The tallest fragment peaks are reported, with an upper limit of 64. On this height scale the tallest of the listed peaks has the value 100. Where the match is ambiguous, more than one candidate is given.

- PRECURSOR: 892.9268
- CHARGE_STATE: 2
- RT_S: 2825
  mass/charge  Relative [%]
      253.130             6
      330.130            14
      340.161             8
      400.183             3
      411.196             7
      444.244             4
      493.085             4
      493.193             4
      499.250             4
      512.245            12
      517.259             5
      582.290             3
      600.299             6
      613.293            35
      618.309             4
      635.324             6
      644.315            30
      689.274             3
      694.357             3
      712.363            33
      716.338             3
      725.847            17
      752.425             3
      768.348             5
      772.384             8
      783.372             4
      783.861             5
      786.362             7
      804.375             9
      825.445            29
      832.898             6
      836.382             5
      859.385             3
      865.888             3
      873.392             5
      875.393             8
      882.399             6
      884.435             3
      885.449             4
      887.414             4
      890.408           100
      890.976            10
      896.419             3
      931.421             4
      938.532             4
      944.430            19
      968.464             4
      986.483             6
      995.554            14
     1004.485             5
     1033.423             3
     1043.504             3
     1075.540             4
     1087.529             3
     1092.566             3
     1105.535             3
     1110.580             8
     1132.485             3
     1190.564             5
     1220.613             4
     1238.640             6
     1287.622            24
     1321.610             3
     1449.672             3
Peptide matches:
1) APAGGSLVVIDDDGPDMR	60%
Observed mass: 1783.839 Da
Peak labels:
  716.338 y13^2
  752.425 b9
  1033.423 y9
  1132.485 y10

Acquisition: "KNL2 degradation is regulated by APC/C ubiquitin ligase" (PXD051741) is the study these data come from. The sample under study is from Arabidopsis thaliana. The proteins were cleaved with trypsin. Spectrometer: maXis.